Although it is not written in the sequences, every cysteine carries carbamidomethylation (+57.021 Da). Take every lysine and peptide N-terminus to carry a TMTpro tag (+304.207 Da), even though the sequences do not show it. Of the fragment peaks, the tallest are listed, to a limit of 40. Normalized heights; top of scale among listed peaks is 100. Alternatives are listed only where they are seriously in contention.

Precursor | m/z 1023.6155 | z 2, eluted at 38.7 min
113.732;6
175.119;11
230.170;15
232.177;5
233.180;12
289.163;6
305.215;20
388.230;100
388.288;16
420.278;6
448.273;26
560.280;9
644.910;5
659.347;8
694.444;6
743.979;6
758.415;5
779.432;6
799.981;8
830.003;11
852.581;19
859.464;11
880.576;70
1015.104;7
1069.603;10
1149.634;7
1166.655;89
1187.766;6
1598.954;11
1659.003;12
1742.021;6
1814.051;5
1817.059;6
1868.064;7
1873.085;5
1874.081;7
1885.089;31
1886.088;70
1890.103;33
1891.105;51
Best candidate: E(me)KPPITVVGDVGGR 90%
PTMs: methylation on E1
Elemental formula: C79[13C]14H158N20[15N]4O26
Theoretical neutral mass: 2045.2130 Da
Precursor error: +1.7 ppm
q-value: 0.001
Measured neutral mass: 2045.216 Da
Peak identities:
ion	m/z
y1	175.119
y3	289.163
cleaved tag	305.215
y4	388.230
a1	420.278
b1	448.273
y6	560.280
y7	659.347
b7^2+	694.444
b8^2+	743.979
y8	758.415
y13^2+	799.981
b10^2+	830.003
a2	852.581
y9	859.464
b2	880.576
precursor-17^2+	1015.104
y11	1069.603
y12-17	1149.634
y12	1166.655
b5	1187.766
y13	1598.954
b10	1659.003

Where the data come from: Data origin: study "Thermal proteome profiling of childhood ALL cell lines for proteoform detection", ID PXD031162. The biological material was derived from Homo sapiens. The sample: material: cells; health: childhood B cell precursor acute lymphoblastic leukemia; extract: soluble protein after heat treatment; fraction: 56. The protein sample was treated with trypsin for digestion. How were the spectra acquired? On Q Exactive HF, using HCD.